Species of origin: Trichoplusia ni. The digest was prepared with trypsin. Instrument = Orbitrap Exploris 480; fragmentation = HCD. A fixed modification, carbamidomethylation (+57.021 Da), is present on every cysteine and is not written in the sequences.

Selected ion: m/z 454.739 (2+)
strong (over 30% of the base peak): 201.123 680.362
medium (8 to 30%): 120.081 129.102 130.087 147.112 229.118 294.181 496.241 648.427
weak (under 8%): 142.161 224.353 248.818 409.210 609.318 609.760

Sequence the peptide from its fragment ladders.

For the precursor at m/z 454.739 in charge state 2+, the neutral mass is 907.463 Da.

Stepping through the y ions from the C-terminus, beginning from water plus a proton (19.018):
y1 147.112: +128.094 = K
y2 294.181: +147.069 = F
y3 409.210: +115.029 = D
y4 496.241: +87.031 = S
y5 609.318: +113.077 = L/I
y6 680.362: +71.044 = A
Subtracting the last y ion from MH+: 228.11 = a gap, perhaps D + L/I, or E + V, or M + P

Sequence with mass gaps: [gap 228.11]ALSDFK. Any L could be I.

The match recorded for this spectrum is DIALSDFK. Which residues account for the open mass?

- DI: calculated 228.111, observed 228.11
The peptide's calculated mass is 907.465 Da.

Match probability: 99%
Ion assignments: 147.112: y1, 294.181: y2, 409.210: y3, 496.241: y4, 609.318: y5, 680.362: y6, 229.118: b2, 129.102: y1-H2O, 130.087: y1-NH3, 201.123: a2, 120.081: F immonium